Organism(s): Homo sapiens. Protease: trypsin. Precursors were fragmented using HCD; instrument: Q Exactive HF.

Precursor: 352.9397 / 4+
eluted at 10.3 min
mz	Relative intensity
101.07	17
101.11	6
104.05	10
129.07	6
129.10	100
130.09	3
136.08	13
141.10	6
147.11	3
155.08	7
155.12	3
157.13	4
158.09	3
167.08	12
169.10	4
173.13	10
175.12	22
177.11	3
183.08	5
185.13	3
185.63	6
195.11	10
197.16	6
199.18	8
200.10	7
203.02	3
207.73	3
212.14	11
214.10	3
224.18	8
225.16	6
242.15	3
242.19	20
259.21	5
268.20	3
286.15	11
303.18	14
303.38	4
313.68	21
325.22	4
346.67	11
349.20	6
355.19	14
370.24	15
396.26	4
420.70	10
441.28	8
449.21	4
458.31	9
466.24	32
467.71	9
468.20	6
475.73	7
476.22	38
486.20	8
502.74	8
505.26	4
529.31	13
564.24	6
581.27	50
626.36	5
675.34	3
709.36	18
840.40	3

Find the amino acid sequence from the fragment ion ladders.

With a charge of 4+, the precursor at m/z 352.9397 amounts to 1407.730 Da as a neutral molecule.

Take water plus a proton (19.018) as the start and read the y series from the C-terminus:
y1 175.12: +156.10 = R
y2 303.18: +128.06 = Q
y3 466.24: +163.06 = Y
y4 581.27: +115.03 = D
y5 709.36: +128.09 = K
y6 840.40: +131.04 = M
How far from the last y ion to MH+? 568.34 = an open gap

We read the b series from the N-terminus, starting from a proton (1.007):
b2 242.19: +241.18 = tentatively K + L/I, order unknown
b3 370.24: +128.05 = Q
b4 441.28: +71.04 = A

b 441.28 plus y 840.40 differs from the neutral mass plus two protons by 128.06 = Q

So far the sequence reads [241.18 Da]QAQMKDYQR, with masses in place of the unread parts.

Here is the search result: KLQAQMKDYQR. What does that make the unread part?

The gap of 241.18 is KL, calculated 241.179.
Calculated mass 1407.729 Da; observed 1407.730 Da.

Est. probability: 99%
Annotation: 175.12 [y1+]; 303.18 [y2+]; 466.24 [y3+]; 581.27 [y4+]; 709.36 [y5+]; 355.19 [y5++]; 840.40 [y6+]; 420.70 [y6++]; 242.19 [b2+]; 370.24 [b3+]; 185.63 [b3++]; 441.28 [b4+]; 158.09 [y1-NH3+]; 286.15 [y2-NH3+]; 449.21 [y3-NH3+]; 564.24 [y4-NH3+]; 346.67 [y5-NH3++]; 475.73 [y7-H2O++]; 476.22 [y7-NH3++]; 224.18 [b2-H2O+]; 225.16 [b2-NH3+]; 177.11 [b3-NH3++]; 212.14 [b4-H2O++]; 101.11 [a1+]; 200.10 [int. QA]; 242.15 [int. LQ]; 101.07 [immonium Q]; 104.05 [immonium M]; 136.08 [immonium Y]